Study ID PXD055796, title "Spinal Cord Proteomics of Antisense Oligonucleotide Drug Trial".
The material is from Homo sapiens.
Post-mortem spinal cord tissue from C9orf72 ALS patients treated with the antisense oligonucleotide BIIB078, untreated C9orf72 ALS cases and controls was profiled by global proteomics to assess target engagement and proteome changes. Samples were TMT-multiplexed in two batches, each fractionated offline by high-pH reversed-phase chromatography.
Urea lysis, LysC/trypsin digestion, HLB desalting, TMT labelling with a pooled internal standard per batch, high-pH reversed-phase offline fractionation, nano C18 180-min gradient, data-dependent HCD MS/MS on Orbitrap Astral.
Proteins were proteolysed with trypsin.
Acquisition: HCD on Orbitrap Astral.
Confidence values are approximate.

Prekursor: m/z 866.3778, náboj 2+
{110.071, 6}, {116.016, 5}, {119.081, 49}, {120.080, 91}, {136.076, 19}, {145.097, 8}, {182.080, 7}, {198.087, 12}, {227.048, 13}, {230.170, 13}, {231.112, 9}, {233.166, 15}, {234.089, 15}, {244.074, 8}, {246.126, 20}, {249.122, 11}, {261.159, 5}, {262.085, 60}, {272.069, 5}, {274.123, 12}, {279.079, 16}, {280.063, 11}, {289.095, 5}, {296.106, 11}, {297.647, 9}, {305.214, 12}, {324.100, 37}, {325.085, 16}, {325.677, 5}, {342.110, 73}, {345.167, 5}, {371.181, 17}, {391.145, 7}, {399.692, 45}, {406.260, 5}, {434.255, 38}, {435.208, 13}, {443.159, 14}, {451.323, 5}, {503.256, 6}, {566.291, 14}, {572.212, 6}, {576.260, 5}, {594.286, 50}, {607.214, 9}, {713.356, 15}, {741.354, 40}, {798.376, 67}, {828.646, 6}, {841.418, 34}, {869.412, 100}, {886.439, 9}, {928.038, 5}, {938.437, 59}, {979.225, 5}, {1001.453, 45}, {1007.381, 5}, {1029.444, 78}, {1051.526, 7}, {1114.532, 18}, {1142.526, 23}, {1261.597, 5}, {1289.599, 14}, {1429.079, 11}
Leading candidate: [TMTpro]-EC[Carbamidomethyl]FGAC[Carbamidomethyl]LFTC[Carbamidomethyl]Y [firm]
Modified residues: a TMTpro tag on the N-terminus, carbamidomethylation on C2, carbamidomethylation on C6 and carbamidomethylation on C10
Calculated monoisotopic mass: 1730.7427 Da
Error: -1.0 ppm
Cleavages seen: 10 of 10
Protein match: Clathrin heavy chain 1 (CLTC, Q00610)
Observed mass: 1730.741 Da
Cleavage: one end was not made by the enzyme
Order taken from the database: none
Annotated peaks: 869.412: b5+, 120.080: immonium F, 1029.444: b6+, 342.110: y2+, 798.376: b4+, 262.085: int TC[Carbamidomethyl], 594.286: b2+, 1001.453: a6+, 741.354: b3+, 434.255: b1+, 324.100: y2-H2O+, 841.418: a5+, 1142.526: b7+, 246.126: int C[Carbamidomethyl]L-CO, 136.076: immonium Y, 1114.532: a7+, 233.166: int LF-CO, 713.356: a3+, 234.089: int TC[Carbamidomethyl]-CO, 1289.599: b8+, 566.291: a2+, 443.159: y3+, 305.214: tag ion, 274.123: int C[Carbamidomethyl]L, 249.122: int FT, 231.112: int FT-H2O, 244.074: int TC[Carbamidomethyl]-H2O, 182.080: y1+, 572.212: y4-H2O+, 1261.597: a8+, 406.260: a1+, 261.159: int LF, 289.095: int GAC[Carbamidomethyl]